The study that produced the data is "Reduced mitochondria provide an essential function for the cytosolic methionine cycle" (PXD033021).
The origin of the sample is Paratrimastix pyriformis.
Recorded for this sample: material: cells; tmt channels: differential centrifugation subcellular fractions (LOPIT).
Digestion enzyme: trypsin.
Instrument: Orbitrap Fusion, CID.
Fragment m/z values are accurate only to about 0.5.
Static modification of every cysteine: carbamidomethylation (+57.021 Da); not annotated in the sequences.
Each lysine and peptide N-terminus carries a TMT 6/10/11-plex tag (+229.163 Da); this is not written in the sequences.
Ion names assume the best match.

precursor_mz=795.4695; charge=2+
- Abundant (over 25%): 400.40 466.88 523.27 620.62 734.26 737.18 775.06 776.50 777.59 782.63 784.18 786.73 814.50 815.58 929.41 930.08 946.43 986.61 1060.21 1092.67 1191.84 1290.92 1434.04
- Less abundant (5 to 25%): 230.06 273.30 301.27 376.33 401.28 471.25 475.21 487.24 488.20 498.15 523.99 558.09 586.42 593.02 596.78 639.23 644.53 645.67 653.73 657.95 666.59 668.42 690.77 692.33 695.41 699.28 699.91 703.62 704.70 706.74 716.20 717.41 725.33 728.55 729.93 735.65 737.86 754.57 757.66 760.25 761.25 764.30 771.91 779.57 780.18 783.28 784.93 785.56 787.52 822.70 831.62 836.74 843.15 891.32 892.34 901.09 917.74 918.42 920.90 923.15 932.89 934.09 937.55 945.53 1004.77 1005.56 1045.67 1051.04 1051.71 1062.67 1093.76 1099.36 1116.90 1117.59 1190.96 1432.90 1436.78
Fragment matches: 401.28 = y3; 776.50 = y6; 301.27 = b1; 400.40 = b2; 487.24 = b3; 586.42 = b4; 814.50 = b6; 945.53 = b7; 1092.67 = b8; 986.61 = y8-H2O; 273.30 = a1; 786.73 = parent-H2O^2+; 815.58 = b6 isotope; 1093.76 = b8 isotope
Proposed peptide: AVSVLDMFPILR (prob. 99%)
Modifications: only the fixed ones; Bond coverage: 8 of 11; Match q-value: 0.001; Protein match: Tyrosine-protein kinase ephrin type A/B receptor-like domain-containing protein (PAPYR_9194, A0ABQ8UAJ2); Protein positions: 1227-1238; Protein's organism: Paratrimastix pyriformis; Precursor neutral mass: 1588.924 Da; Residues whose order the peaks leave open: L5-D6, I10-R12